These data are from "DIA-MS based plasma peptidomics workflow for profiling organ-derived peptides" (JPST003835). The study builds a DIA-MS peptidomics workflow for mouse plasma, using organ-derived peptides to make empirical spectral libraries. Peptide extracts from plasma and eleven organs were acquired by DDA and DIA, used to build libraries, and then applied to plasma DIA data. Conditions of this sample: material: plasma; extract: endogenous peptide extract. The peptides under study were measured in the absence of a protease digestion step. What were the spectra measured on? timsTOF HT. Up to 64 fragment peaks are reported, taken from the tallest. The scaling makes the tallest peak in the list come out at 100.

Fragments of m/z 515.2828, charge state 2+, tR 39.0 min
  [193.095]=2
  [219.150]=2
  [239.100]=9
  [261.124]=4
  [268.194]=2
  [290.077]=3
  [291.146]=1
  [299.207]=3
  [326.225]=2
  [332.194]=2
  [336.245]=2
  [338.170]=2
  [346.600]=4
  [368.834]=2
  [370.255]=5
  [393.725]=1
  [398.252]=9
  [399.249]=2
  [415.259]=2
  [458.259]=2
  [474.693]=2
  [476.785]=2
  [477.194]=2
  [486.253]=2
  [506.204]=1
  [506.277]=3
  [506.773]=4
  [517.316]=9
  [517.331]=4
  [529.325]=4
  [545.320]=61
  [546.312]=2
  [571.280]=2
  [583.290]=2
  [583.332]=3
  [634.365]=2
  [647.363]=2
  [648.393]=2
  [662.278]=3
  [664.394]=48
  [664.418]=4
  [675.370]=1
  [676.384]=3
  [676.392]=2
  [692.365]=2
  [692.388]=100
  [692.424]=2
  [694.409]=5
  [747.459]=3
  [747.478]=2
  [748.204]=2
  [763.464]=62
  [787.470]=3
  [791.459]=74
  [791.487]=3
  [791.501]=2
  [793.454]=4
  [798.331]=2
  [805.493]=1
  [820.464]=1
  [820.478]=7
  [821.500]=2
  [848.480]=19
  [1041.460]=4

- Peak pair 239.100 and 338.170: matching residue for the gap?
  The observed gap, 99.070, agrees with the residue mass of valine (V), 99.068.

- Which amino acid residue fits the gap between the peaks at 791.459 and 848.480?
  Delta = 57.021; match: glycine (G) (residue mass 57.021).

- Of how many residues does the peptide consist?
  Residues: 9.

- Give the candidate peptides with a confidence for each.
  1. RGLAFFVGY [high]

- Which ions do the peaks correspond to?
  239.100 y2; 338.170 y3; 370.255 a4; 398.252 b4; 506.277 prec-H2O++; 506.773 prec-NH3++; 545.320 b5; 664.394 a6; 675.370 b6-NH3; 692.388 b6; 763.464 a7; 791.459 b7; 820.478 a8; 848.480 b8

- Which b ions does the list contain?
  b4, b5, b6, b7 and b8.

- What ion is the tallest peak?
  At m/z 692.388: b6, corresponding to the first 6 residues (RGLAFF), charge 1+.

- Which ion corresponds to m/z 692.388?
  What appears at m/z 692.388 is b6, namely the first 6 residues (RGLAFF), charge 1+.